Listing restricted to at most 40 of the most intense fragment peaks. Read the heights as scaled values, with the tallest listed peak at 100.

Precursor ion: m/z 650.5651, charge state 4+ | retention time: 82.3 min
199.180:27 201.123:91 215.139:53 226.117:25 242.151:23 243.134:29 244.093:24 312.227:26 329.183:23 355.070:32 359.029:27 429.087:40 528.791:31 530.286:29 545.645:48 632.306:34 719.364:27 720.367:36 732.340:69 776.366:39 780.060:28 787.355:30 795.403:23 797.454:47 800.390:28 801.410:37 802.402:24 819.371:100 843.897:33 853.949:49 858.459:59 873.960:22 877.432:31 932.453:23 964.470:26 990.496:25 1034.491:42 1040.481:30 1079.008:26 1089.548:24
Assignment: SLLENDQLLSHSSQDLSSDAFHR [probable]
Molecular formula: C109H171N33O41
Monoisotopic mass: 2598.2310 Da
Error: +0.1 ppm
Source protein: Tuftelin-interacting protein 11 (Tfip11, G3HTC0)
Location: 457-479
Species: Cricetulus griseus
Fragment assignments:
  819.371 y7
  201.123 b2
  732.340 y6
  843.897 y15^2
  787.355 y14^2
  530.286 y4
  800.390 b7
  1079.008 y19^2
  964.470 y17^2
  932.453 y8

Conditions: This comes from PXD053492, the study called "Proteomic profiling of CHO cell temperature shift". The material is from Cricetulus griseus. Conditions of this sample: strain: CHO-K1 (monoclonal antibody producing); material: cells; medium: SFM-II; treatment: temperature shift to 31 °C. Cleaved with trypsin. How were the spectra acquired? On Orbitrap Eclipse, using HCD.